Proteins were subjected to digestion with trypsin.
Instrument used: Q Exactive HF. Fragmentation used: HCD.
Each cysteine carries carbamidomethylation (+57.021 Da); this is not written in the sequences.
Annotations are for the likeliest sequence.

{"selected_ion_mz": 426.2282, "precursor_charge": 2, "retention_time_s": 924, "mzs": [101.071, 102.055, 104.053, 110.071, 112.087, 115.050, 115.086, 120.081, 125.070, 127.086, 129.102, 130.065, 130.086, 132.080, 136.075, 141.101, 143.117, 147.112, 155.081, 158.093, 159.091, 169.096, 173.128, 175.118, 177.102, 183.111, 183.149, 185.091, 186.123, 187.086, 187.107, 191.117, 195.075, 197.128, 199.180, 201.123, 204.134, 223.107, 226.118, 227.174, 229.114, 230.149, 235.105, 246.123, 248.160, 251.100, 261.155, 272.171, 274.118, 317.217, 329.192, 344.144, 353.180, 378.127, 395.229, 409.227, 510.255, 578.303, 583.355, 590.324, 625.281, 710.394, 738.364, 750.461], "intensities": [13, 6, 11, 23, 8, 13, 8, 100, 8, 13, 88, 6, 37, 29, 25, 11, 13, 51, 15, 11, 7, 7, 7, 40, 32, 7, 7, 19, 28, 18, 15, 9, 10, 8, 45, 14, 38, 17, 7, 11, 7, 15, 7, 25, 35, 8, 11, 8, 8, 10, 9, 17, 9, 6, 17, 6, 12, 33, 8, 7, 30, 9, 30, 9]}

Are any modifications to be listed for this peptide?
No reportable modification.

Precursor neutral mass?
That works out to 850.442 Da: (m/z − 1.00728) × 2.

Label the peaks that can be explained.
147.11 y1 +K, 248.16 y2 +T, 395.23 y3 +F, 510.26 y4 +D, 625.28 y5 +D, 738.36 y6 +L, 227.17 b2 +IL, 129.10 y1-H2O, 130.09 y1-NH3, 230.15 y2-H2O, 199.18 a2, 344.14 int. LDD, 378.13 int. DDF, 120.08 immonium F

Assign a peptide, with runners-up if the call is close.
ILDDFTK
Certainty: confident

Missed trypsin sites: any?
Missed sites: 0.